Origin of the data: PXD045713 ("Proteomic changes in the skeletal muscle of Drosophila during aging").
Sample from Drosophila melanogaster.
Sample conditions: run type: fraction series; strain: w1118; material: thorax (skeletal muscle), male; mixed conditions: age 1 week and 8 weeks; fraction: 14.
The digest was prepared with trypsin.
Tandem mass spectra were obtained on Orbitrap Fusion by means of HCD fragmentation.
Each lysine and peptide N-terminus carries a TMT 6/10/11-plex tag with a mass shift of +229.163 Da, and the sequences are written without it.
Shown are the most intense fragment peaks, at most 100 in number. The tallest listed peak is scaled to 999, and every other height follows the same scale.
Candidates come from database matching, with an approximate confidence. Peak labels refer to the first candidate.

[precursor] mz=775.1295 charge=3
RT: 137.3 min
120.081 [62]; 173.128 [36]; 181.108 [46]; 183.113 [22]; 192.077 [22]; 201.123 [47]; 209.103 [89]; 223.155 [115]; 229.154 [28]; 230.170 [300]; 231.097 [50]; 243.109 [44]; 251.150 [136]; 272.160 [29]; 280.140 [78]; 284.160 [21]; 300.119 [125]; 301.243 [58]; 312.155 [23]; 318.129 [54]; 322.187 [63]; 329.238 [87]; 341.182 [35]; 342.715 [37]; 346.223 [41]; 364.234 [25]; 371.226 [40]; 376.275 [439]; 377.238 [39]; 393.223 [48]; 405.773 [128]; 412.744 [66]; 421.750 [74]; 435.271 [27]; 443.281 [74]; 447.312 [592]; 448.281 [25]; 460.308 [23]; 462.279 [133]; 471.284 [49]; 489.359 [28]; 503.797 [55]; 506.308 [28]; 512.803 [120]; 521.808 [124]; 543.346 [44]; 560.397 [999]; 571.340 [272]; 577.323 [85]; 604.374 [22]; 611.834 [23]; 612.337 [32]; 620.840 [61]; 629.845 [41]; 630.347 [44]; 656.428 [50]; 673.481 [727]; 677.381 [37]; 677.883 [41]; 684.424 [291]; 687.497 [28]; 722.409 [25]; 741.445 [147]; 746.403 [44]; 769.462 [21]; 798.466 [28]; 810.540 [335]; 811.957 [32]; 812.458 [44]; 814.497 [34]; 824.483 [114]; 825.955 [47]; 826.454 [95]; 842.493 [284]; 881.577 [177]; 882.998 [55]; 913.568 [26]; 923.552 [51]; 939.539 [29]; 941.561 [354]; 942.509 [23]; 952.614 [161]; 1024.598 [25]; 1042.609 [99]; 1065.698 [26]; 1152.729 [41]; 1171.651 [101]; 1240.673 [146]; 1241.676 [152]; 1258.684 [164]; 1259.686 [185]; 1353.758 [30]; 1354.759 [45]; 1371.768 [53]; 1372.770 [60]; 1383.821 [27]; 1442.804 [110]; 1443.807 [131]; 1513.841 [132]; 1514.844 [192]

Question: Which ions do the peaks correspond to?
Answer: 560.397: y3, 673.481: y4, 447.312: y2, 376.275: y1, 941.561: b7, 810.540: y5, 230.170: whole tag, 684.424: b4, 842.493: b6, 571.340: b3, 1514.844: b13 13C, 1259.686: b10 13C, 881.577: y6, 1258.684: b10, 952.614: y7, 1241.676: b10-H2O 13C, 741.445: b5, 1240.673: b10-H2O, 251.150: int HL, 1513.841: b13, 1443.807: b12 13C, 405.773: y5++, 300.119: int TES-H2O, 223.155: int HL-CO, 824.483: b6-H2O, 1442.804: b12, 1171.651: b9, 1042.609: b8, 209.103: int AH, 329.238: b1, 280.140: int AAH, 443.281: b2, 322.187: int AHL, 1372.770: b11 13C, 301.243: a1, 318.129: int TES, 1371.768: b11, 923.552: b7-H2O, 656.428: a4, 231.097: int TE, 393.223: int IAAH, 825.955: b14++, 201.123: int TV, 181.108: int AH-CO, 1354.759: b11-H2O 13C, 243.109: int NQ, 543.346: a3, 1152.729: y9, 371.226: int IGTV, 173.128: int TV-CO, 814.497: a6, 1353.758: b11-H2O, 272.160: int IGT, 435.271: int AHLL, 1065.698: y8, 913.568: a7, 364.234: int HLL, 1024.598: b8-H2O, 183.113: int TV-H2O

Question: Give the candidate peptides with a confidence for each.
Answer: VNQIGTVTESIAAHLLAK
Chance of being right: 0.99
Competing matches: nothing close

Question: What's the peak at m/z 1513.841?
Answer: m/z 1513.841 is labelled b13, which refers to the first 13 residues (VNQIGTVTESIAA), charge 1+.